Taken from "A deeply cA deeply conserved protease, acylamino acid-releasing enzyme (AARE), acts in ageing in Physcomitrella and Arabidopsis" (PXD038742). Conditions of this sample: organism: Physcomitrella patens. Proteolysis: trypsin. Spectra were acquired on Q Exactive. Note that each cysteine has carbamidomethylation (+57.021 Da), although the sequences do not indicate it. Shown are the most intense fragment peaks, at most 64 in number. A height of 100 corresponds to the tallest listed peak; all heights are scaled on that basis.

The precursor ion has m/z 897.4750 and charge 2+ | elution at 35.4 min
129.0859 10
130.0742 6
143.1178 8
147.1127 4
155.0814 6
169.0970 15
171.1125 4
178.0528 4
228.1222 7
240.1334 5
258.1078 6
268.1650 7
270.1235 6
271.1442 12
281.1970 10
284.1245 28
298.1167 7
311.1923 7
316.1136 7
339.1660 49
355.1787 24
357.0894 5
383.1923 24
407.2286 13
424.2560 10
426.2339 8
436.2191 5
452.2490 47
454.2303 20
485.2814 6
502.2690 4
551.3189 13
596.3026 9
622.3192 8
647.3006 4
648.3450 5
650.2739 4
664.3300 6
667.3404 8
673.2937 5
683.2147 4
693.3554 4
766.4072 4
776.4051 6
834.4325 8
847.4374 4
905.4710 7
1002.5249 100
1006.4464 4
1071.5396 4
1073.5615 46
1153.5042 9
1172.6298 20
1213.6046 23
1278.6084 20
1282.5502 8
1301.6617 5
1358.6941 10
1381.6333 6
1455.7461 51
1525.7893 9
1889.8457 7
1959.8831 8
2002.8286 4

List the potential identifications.
AVPAPGEVAPAAVQEPYK, probability 0.99

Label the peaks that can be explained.
143.1178 [a2], 147.1127 [y1], 171.1125 [b2], 240.1334 [int(APA)], 268.1650 [b3], 284.1245 [int(PGE)], 383.1923 [int(PGEV)], 407.2286 [y3], 454.2303 [int(VQEP)], 596.3026 [int(PAAVQE)], 622.3192 [b7], 647.3006 [y5-NH3], 664.3300 [y5], 834.4325 [y7], 905.4710 [y8], 1002.5249 [y9], 1073.5615 [y10], 1172.6298 [y11], 1301.6617 [y12], 1358.6941 [y13], 1455.7461 [y14]
Probable co-eluting peptide: EGEVVEFQVESSEDGR (2+), giving 316.1136 [b3], 650.2739 [y6], 1006.4464 [y9], 1153.5042 [y10], 1282.5502 [y11]